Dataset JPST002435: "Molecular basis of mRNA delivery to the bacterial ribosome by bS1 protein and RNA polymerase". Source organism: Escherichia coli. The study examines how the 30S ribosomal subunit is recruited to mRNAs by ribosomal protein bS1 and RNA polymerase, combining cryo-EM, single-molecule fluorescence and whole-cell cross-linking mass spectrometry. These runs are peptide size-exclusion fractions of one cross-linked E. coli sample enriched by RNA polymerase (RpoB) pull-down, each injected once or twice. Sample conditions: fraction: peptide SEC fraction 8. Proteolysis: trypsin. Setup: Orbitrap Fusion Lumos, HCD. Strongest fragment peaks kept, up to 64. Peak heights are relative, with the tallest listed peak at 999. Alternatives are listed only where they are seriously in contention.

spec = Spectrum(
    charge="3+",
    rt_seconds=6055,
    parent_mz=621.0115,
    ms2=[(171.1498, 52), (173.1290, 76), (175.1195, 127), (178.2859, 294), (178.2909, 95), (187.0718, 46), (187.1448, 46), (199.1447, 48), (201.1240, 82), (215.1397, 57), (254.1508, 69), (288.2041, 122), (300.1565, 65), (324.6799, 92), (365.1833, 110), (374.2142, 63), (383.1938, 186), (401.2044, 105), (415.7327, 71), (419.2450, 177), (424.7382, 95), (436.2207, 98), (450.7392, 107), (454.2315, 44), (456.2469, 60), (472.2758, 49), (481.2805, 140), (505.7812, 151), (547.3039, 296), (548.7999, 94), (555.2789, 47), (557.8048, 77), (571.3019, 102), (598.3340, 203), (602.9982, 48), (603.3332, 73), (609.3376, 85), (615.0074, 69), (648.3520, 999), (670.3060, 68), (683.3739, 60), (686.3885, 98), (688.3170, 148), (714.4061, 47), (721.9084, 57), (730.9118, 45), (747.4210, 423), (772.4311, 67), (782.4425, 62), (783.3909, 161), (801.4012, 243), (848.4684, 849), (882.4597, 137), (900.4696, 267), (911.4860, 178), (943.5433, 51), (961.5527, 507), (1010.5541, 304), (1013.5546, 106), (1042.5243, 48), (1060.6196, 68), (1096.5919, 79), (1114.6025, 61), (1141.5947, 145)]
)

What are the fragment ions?
mz,ion
175.12,y1 +R
288.20,y2 +L
419.25,y3 +M
547.30,y4 +Q
648.35,y5 +T
324.68,y5^2
747.42,y6 +V
374.21,y6^2
848.47,y7 +T
424.74,y7^2
961.55,y8 +L
481.28,y8^2
1060.62,y9 +V
730.91,y13^2
187.07,b2 +EG
300.16,b3 +I
401.20,b4 +T
688.32,b7 +ATD
801.40,b8 +L
900.47,b9 +V
1013.55,b10 +L
1114.60,b11 +T
415.73,y7-H2O^2
943.54,y8-H2O
472.28,y8-H2O^2
686.39,y12-H2O^2
721.91,y13-H2O^2
772.43,y14-H2O^2
383.19,b4-H2O
454.23,b5-H2O
555.28,b6-H2O
670.31,b7-H2O
783.39,b8-H2O
882.46,b9-H2O
1096.59,b11-H2O
615.01,parent-H2O^3
173.13,int. TV-CO
187.14,int. IT-CO
201.12,int. TV
215.14,int. IT

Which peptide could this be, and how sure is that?
EGITATDLVLTVTQMLR
Probability: 99%

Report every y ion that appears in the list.
y1, y2, y3, y4, y5, y6, y7, y8, y9 and y13.

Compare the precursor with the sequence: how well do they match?
That is an error of +5.4 ppm, since the calculated m/z is 621.0082.

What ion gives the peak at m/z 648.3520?
The ion y5 accounts for m/z 648.3520: the last 5 residues (TQMLR), charge 1+.

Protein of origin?
Aconitate hydratase A (acnA, P25516), residues 260 to 276.